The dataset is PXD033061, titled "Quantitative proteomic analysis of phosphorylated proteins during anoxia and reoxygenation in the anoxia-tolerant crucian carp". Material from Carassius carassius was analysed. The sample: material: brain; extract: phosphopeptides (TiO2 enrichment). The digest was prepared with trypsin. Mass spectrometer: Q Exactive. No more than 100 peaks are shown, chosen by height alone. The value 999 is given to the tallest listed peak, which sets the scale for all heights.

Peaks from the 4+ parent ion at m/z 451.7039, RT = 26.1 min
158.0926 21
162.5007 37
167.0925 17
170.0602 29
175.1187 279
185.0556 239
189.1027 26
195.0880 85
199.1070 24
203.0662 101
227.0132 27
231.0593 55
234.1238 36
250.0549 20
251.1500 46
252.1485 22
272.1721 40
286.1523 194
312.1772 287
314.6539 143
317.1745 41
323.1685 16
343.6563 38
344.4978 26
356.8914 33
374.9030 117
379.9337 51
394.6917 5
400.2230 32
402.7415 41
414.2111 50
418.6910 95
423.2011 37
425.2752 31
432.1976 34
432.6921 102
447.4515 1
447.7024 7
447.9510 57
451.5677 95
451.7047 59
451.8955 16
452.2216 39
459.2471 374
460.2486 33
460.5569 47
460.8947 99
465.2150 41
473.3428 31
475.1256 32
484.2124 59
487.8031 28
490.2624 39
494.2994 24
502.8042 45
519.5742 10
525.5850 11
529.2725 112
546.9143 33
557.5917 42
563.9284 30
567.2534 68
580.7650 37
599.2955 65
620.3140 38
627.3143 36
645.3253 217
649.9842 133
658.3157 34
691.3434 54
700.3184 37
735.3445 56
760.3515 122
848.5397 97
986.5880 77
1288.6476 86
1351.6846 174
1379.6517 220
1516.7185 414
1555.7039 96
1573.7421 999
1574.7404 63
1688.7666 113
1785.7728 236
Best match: DDGHYRGDKDWFHR (prob. 99%)
Mods: none | Precursor mass error: -0.5 ppm | Backbone bonds with an ion: 9 of 13 | From protein: Transgelin-3 (LOC113086300, A0A6P6NQB0)
Annotation: 1573.7421 (y(12)), 1516.7185 (y(11)), 459.2471 (y(3)), 312.1772 (y(2)), 175.1187 (y(1)), 1379.6517 (y(10)), 645.3253 (y(4)), 314.6539 (y(4)-NH3 2+), 760.3515 (y(5)), 1688.7666 (y(13)), 203.0662 (a(2)), 195.0880 (internal GH), 1574.7404 (y(12) iso1), 451.7047 (p 4+), 231.0593 (b(2)), 379.9337 (y(11) 4+), 460.5569 (y(10) 3+), 627.3143 (y(4)-H2O), 460.2486 (y(3) iso1), 158.0926 (y(1)-NH3), 167.0925 (internal GH-CO), 323.1685 (y(4) 2+), 447.4515 (p-NH3 4+)